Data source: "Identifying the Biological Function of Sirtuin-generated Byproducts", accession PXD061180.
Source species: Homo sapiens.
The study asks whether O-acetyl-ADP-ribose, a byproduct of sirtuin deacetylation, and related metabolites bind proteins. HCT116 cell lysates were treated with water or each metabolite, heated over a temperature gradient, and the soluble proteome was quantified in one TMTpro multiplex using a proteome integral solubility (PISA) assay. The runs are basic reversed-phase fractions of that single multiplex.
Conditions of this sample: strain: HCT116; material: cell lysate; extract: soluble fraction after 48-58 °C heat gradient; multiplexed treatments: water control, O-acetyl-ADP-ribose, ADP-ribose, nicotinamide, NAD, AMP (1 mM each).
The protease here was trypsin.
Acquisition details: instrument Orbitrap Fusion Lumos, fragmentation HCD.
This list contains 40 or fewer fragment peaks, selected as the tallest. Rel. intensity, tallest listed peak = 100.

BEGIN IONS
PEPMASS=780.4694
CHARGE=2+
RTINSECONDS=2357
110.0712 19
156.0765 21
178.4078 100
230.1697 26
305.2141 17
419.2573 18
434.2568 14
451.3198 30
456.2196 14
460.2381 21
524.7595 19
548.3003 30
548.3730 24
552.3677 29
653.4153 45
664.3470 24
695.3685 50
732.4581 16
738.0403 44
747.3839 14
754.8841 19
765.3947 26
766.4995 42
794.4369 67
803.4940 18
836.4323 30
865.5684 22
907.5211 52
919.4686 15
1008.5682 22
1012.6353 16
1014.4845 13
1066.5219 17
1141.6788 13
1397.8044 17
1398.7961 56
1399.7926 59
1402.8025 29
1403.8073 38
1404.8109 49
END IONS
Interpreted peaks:
  451.3198 y1
  552.3677 y2
  653.4153 y3
  766.4995 y4
  865.5684 y5
  1012.6353 y6
  1141.6788 y7
  419.2573 b1
  548.3003 b2
  695.3685 b3
  794.4369 b4
  907.5211 b5
  1008.5682 b6
  305.2141 cleaved tag
Top hit: (+304.21)-NEFVLTTK(+304.21)
Confidence: 99%
Elemental formula: C59[13C]14H120N12[15N]4O20
Error: +1.7 ppm
Bonds covered: 7 of 7
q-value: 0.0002
Protein match: ATP-dependent RNA helicase DHX15 (DHX15, O43143)
Location: 737-744
Measured neutral mass: 1558.924 Da